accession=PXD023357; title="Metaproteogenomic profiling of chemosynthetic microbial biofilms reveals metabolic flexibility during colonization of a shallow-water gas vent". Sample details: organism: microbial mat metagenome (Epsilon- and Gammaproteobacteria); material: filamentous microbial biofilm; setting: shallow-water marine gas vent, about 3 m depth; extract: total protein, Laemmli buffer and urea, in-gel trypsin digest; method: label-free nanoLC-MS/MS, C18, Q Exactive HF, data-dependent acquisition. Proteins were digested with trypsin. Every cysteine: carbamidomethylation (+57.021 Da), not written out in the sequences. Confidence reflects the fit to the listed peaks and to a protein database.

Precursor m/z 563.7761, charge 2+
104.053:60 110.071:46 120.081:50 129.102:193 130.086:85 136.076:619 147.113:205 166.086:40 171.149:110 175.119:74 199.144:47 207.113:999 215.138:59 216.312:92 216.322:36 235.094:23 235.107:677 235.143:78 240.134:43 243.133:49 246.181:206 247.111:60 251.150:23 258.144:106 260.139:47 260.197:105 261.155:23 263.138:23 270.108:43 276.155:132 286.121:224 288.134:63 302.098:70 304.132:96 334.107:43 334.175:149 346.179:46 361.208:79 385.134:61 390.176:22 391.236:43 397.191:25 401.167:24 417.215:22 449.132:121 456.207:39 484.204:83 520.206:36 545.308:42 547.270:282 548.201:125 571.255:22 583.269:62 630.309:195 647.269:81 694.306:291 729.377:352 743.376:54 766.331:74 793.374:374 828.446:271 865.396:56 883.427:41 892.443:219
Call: AYVVM[+15.9949]GEDVK, high
Mods: oxidation on M5
Calculated monoisotopic mass: 1125.5376 Da
Mass error: +0.0 ppm
Backbone bonds with an ion: 7 of 9
Order not shown by the fragments: A1-Y2, G6-E7
Assignments:
104.053 60 immonium M
110.071 46 ?
120.081 50 ?
129.102 193 y1-H2O
130.086 85 y1-NH3
136.076 619 immonium Y
147.113 205 y1
166.086 40 ?
171.149 110 int VV-CO
175.119 74 ?
199.144 47 int VV
207.113 999 a2
215.138 59 ?
216.312 92 ?
216.322 36 ?
235.094 23 ?
235.107 677 b2
235.143 78 int YV-CO
240.134 43 ?
243.133 49 ?
246.181 206 y2
247.111 60 int VM[+15.9949]
251.150 23 ?
258.144 106 ?
260.139 47 ?
260.197 105 ?
261.155 23 ?
263.138 23 int YV
270.108 43 ?
276.155 132 ?
286.121 224 ?
288.134 63 ?
302.098 70 int GED
304.132 96 int VM[+15.9949]G
334.107 43 int M[+15.9949]GE
334.175 149 b3
346.179 46 int VVM[+15.9949]
361.208 79 y3
385.134 61 ?
390.176 22 ?
391.236 43 ?
397.191 25 y7 2+
401.167 24 int GEDV
417.215 22 ?
449.132 121 int M[+15.9949]GED
456.207 39 ?
484.204 83 ?
520.206 36 ?
545.308 42 ?
547.270 282 y5
548.201 125 ?
571.255 22 ?
583.269 62 ?
630.309 195 y6-CH4SO
647.269 81 ?
694.306 291 y6
729.377 352 y7-CH4SO
743.376 54 ?
766.331 74 ?
793.374 374 y7
828.446 271 y8-CH4SO
865.396 56 ?
883.427 41 ?
892.443 219 y8